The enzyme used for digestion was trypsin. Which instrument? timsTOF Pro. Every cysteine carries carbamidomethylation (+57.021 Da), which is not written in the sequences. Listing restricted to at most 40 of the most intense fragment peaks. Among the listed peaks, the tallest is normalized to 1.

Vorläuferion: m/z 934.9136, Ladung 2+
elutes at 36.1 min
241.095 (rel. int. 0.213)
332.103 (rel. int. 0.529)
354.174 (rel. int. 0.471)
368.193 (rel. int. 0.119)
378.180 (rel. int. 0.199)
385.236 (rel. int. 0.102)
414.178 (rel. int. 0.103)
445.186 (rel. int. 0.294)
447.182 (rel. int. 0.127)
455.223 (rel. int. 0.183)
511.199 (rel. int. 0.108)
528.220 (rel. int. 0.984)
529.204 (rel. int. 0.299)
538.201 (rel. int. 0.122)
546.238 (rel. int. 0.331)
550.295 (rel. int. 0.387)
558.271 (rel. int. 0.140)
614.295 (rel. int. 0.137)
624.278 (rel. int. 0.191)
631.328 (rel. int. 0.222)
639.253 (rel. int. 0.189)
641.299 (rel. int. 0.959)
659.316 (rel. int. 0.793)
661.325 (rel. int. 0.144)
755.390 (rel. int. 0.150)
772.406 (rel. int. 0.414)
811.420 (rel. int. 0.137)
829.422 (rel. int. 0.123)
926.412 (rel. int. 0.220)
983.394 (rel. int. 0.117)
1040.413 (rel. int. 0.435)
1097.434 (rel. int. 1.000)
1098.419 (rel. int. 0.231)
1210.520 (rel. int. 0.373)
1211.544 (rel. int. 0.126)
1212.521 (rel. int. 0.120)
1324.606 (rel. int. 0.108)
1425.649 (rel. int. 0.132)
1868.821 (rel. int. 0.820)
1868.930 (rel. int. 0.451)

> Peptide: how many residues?
18 amino acid residues.

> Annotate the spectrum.
1097.434 = y11; 528.220 = b5-H2O; 641.299 = b6-H2O; 1868.821 = prec; 659.316 = b6; 332.103 = b3; 1040.413 = y10; 772.406 = b7; 1210.520 = y12; 546.238 = b5; 529.204 = b5-NH3; 445.186 = b4; 926.412 = prec-NH3(2+); 378.180 = y3; 639.253 = y5; 811.420 = b8-H2O; 829.422 = b8; 983.394 = y9

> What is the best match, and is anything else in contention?
- NGCITIIGGGDTATCCAK (confidence 99%)

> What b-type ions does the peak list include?
b3, b4, b5, b6, b7 and b8.

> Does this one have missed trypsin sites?
No missed sites.

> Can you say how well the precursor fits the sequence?
Taking 934.9186 as the calculated m/z, the error equals -5.4 ppm.

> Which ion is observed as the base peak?
What appears at m/z 1097.434 is y11, namely the last 11 residues (GGGDTATCCAK), charge 1+.